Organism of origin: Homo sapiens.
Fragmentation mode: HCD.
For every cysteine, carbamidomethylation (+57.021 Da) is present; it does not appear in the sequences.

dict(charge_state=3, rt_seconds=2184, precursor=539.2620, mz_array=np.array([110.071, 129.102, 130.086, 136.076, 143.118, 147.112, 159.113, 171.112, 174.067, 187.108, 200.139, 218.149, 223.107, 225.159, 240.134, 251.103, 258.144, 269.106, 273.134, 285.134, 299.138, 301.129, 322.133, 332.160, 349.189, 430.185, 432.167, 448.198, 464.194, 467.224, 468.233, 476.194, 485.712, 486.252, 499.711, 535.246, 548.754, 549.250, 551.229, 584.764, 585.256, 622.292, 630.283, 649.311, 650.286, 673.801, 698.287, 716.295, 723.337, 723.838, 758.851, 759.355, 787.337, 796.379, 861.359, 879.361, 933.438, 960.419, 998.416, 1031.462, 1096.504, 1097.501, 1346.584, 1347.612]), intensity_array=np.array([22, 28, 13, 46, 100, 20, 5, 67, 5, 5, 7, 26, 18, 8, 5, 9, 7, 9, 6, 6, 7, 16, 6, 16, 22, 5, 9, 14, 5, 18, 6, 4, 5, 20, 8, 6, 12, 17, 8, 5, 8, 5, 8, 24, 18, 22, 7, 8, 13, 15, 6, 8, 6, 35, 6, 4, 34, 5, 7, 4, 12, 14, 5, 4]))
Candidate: VAVSYYHFYHMAK (99%)
Modified residues: none; Chemical formula: C78H106N18O18S; Monoisotopic mass: 1614.7653 Da; Precursor error: -0.7 ppm; Observed mass: 1614.764 Da
Assigned peaks: [(147.112, "y1"), (218.149, "y2"), (349.189, "y3"), (486.252, "y4"), (649.311, "y5"), (796.379, "y6"), (933.438, "y7"), (467.224, "y7^2+"), (1096.504, "y8"), (548.754, "y8^2+"), (630.283, "y9^2+"), (1346.584, "y10"), (673.801, "y10^2+"), (723.337, "y11^2+"), (758.851, "y12^2+"), (171.112, "b2"), (129.102, "y1-H2O"), (130.086, "y1-NH3"), (200.139, "y2-H2O"), (332.160, "y3-NH3"), (143.118, "a2"), (159.113, "VS-CO internal"), (187.108, "VS internal"), (223.107, "SY-CO internal"), (240.134, "AVS-H2O internal"), (251.103, "SY internal"), (258.144, "AVS internal"), (269.106, "HM internal"), (273.134, "YH-CO internal"), (285.134, "HF internal"), (301.129, "YH internal"), (432.167, "YHM internal"), (448.198, "YHF internal"), (464.194, "YYH internal"), (585.256, "HFYH internal"), (110.071, "imm H"), (136.076, "imm Y"), (723.838, "y11^2+ M+1"), (759.355, "y12^2+ M+1"), (1097.501, "y8 M+1")]